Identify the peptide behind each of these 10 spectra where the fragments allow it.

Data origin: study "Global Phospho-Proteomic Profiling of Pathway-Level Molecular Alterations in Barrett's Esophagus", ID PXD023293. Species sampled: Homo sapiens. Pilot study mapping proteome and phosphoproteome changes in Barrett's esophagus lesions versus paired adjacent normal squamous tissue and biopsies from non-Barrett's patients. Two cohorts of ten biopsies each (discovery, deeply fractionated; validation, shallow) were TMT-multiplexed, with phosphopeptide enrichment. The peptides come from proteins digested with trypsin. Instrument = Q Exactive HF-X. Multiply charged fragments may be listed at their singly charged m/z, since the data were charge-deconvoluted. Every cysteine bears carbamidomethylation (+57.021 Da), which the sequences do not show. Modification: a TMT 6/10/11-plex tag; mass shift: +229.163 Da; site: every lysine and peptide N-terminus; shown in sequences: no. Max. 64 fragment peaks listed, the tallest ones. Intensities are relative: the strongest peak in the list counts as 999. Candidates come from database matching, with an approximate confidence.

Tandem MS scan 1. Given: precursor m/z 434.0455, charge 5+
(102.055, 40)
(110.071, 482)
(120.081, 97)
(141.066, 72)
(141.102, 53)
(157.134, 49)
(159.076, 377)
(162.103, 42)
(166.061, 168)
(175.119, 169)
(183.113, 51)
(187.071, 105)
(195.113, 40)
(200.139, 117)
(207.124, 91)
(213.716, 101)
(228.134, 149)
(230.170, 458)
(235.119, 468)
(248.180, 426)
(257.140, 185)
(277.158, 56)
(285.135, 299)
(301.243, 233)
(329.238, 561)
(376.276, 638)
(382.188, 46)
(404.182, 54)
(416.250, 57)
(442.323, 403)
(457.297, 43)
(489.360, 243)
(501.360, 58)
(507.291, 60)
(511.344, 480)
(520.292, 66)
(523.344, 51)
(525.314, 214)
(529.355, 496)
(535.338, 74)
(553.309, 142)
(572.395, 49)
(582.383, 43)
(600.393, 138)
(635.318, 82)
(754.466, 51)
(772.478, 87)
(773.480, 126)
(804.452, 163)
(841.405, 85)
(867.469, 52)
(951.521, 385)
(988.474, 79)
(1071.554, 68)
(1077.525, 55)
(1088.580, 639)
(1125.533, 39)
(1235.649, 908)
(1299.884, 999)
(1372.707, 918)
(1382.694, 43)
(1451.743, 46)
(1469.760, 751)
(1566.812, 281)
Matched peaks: no assignments
Best match: no reliable match

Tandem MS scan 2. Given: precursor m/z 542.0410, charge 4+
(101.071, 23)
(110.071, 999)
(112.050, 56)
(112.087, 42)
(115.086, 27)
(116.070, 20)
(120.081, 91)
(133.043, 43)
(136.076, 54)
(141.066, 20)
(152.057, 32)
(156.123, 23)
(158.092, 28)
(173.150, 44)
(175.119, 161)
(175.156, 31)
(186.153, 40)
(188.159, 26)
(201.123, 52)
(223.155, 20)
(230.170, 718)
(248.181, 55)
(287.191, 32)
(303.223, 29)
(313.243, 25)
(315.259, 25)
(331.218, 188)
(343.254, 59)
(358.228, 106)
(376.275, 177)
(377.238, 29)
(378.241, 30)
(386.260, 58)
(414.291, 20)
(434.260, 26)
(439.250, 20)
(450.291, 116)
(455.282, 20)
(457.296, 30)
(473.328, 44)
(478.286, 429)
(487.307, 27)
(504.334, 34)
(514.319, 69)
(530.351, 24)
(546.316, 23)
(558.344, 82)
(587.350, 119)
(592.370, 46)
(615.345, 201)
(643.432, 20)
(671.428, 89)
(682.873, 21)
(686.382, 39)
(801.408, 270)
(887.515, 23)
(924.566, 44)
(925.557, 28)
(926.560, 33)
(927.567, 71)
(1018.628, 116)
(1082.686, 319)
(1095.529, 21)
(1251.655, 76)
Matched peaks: no assignments
Best match: no reliable match

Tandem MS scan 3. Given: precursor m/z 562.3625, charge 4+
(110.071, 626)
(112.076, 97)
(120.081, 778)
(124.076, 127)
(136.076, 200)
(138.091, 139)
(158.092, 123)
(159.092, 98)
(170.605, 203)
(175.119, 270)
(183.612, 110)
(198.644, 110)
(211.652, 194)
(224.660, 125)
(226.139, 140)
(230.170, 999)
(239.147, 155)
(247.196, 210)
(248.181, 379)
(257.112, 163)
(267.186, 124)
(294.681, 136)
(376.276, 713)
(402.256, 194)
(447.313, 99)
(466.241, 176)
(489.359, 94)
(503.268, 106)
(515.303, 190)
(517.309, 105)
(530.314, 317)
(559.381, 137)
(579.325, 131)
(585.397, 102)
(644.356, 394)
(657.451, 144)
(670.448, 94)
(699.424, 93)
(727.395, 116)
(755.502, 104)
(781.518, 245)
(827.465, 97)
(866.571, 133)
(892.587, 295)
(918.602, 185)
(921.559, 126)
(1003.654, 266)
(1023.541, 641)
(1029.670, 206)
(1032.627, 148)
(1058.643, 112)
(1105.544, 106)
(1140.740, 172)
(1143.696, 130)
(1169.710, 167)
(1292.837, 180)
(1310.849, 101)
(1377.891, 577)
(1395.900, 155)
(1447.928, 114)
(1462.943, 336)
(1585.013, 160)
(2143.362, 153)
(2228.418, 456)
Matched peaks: no assignments
Best match: unidentified

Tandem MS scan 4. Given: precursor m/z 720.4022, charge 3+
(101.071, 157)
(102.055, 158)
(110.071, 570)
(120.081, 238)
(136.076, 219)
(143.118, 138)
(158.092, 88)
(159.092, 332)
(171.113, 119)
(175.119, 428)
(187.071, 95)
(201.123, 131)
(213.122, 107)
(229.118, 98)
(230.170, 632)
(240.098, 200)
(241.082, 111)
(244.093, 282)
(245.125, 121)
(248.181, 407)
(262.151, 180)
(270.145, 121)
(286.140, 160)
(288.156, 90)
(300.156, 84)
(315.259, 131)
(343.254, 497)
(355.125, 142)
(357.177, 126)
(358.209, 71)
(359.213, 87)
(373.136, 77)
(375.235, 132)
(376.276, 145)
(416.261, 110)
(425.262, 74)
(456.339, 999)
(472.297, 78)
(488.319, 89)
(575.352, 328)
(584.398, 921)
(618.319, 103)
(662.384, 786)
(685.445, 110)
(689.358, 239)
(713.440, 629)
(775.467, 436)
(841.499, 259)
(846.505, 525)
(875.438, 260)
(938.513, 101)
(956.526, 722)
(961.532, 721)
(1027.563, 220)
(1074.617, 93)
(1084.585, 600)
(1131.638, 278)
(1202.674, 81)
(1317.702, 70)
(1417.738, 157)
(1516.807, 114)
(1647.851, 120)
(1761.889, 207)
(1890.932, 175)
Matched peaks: no assignments
Best match: not identified

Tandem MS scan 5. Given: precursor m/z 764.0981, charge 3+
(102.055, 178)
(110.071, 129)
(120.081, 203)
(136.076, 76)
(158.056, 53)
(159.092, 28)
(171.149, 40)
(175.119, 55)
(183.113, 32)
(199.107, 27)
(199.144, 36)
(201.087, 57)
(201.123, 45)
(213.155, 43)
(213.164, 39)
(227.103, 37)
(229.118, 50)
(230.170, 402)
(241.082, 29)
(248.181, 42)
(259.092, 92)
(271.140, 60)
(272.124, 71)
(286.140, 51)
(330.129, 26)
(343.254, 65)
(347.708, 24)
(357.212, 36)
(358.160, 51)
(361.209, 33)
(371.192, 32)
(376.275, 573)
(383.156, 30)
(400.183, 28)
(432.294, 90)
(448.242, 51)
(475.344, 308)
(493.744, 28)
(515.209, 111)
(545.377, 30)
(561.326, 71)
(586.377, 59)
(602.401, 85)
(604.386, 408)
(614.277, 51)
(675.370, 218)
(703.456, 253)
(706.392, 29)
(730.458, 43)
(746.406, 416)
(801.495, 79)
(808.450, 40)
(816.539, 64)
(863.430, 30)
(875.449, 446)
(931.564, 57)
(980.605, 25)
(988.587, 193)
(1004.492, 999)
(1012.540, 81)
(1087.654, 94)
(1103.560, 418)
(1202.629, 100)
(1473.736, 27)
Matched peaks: no assignments
Best match: no reliable match

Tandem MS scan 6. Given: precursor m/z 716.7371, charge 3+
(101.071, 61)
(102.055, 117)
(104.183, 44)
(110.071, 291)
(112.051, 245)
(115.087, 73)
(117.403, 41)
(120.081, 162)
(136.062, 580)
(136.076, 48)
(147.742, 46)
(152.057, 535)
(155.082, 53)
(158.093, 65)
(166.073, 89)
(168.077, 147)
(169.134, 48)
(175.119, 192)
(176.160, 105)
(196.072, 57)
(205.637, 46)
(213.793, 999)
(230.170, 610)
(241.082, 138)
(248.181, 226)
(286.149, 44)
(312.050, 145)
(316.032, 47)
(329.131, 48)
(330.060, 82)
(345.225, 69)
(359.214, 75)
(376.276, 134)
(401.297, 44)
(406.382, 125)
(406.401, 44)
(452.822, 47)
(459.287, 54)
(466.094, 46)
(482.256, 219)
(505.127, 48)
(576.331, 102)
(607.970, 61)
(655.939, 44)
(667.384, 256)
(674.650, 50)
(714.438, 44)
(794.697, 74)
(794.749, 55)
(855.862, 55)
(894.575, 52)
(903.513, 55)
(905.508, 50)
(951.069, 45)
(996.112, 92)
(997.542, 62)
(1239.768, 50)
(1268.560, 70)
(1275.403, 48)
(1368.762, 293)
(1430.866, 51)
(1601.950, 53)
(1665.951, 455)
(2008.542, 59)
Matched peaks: no assignments
Best match: unassigned

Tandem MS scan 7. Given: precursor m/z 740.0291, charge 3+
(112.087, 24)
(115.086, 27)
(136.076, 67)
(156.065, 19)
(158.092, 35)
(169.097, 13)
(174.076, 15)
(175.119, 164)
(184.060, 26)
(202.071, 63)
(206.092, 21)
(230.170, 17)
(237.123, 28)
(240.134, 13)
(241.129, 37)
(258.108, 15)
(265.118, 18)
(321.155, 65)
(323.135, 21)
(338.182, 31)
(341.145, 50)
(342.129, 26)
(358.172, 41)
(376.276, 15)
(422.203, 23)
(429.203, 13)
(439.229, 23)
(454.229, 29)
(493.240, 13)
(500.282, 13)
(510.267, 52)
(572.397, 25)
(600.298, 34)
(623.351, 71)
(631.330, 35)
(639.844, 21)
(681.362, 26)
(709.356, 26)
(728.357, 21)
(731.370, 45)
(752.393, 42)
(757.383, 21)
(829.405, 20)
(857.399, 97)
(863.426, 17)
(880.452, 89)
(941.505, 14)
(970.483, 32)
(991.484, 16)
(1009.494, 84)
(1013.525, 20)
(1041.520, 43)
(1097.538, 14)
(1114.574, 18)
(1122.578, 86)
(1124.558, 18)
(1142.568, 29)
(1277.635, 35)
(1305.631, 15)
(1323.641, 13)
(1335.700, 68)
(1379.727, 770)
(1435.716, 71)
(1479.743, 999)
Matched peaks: no assignments
Best match: no peptide assigned

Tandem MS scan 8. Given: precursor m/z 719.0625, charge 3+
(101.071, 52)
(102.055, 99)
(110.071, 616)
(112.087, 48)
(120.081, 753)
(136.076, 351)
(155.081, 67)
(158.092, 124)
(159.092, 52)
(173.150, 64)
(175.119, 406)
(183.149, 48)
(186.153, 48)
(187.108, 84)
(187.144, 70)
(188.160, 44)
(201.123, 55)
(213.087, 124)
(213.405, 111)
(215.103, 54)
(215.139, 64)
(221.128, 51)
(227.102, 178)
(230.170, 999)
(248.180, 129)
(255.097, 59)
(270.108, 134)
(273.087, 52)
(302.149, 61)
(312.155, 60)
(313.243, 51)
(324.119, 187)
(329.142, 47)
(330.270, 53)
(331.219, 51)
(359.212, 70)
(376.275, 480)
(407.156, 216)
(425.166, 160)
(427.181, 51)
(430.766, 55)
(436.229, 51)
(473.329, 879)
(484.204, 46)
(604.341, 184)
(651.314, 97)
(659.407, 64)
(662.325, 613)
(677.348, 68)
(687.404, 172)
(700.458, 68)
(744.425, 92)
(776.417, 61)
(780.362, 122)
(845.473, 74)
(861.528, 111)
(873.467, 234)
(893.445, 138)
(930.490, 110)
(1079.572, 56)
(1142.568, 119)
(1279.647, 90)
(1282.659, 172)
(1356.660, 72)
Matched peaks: no assignments
Best match: no peptide assigned

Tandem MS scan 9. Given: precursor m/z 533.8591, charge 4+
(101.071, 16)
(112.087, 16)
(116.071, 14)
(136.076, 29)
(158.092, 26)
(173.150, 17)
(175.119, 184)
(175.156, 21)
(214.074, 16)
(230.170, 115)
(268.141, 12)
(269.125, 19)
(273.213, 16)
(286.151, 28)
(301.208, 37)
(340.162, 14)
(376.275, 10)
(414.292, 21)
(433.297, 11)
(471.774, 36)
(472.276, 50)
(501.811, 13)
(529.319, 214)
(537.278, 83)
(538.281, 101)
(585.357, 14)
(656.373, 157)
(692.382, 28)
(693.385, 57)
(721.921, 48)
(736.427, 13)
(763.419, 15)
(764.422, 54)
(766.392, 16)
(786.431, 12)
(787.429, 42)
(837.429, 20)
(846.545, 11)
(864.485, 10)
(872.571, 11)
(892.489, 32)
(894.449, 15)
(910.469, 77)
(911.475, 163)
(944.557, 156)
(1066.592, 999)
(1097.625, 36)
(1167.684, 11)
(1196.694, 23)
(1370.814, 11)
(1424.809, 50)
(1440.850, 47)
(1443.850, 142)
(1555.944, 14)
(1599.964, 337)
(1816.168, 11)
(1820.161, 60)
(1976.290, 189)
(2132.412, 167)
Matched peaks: no assignments
Best match: no reliable match

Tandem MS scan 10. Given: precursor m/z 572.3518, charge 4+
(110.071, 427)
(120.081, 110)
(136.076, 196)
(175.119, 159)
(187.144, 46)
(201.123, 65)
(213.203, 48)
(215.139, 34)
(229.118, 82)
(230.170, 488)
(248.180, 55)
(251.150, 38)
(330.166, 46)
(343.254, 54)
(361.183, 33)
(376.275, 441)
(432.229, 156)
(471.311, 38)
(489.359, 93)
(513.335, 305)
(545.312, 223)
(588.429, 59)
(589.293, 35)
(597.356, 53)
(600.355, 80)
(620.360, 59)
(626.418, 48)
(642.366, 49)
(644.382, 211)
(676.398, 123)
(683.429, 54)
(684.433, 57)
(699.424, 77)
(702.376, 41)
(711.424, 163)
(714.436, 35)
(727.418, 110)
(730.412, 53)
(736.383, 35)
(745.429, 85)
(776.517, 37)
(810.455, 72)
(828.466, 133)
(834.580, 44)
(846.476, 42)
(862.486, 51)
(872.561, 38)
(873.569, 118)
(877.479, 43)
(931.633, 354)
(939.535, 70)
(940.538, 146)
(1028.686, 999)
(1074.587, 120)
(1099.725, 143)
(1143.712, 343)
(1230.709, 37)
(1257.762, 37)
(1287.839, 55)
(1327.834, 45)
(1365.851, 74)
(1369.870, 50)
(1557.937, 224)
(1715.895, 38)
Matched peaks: no assignments
Best match: none found